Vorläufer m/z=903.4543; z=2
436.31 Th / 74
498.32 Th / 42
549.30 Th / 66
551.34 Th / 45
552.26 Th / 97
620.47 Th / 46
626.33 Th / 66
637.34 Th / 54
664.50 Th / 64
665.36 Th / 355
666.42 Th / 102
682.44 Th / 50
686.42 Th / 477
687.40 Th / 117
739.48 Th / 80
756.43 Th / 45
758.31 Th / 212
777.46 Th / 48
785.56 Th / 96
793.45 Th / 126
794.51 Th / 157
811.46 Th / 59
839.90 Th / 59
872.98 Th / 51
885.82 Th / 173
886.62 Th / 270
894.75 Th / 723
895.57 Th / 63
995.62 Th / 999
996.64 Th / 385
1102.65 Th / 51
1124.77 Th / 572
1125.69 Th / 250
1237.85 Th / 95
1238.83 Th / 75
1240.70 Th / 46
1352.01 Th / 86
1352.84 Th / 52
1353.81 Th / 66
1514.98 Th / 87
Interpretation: QYYNIEPLVHITC(cam)R, 99%
Elemental formula: C81H124N22O23S; Intensity explained: 86%; Protein: 5-methyltetrahydrofolate-homocysteine methyltransferase (metH, A0A0H3KAS5); Protein positions: 376-389; Organism: Staphylococcus aureus; Order not fixed by the main ion series: P7-L8, T12-R14
Peak identities: 436.31 = y3 +TC(cam)R; 549.30 = y4 +I; 686.42 = y5 +H; 785.56 = y6 +V; 995.62 = y8 +PL; 498.32 = y8²⁺; 1124.77 = y9 +E; 1237.85 = y10 +I; 1352.01 = y11 +N; 1514.98 = y12 +Y; 758.31 = y12²⁺; 839.90 = y13²⁺ +Y; 682.44 = b5; 811.46 = b6 +E; 551.34 = b4-H2O; 552.26 = b4-NH3; 664.50 = b5-H2O; 665.36 = b5-NH3; 793.45 = b6-H2O; 794.51 = b6-NH3; 1102.65 = b9-H2O; 1240.70 = b10-NH3; 1353.81 = b11-NH3; 894.75 = p-H2O²⁺; 666.42 = b5-NH3+i; 687.40 = y5+i; 996.64 = y8+i; 1125.69 = y9+i; 1238.83 = y10+i

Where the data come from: Species: Staphylococcus aureus subsp. aureus str. Newman. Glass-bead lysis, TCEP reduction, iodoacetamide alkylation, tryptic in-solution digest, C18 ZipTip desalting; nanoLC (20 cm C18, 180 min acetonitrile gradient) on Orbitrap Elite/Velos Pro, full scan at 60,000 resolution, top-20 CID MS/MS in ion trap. Sample conditions: strain: Newman; material: cells; medium: chemically defined medium without methionine; treatment: methionine addition after methionine deprivation; dose: 10 mM methionine. The sample was digested using trypsin. Low-resolution MS/MS; allow 0.5 m/z on fragment masses.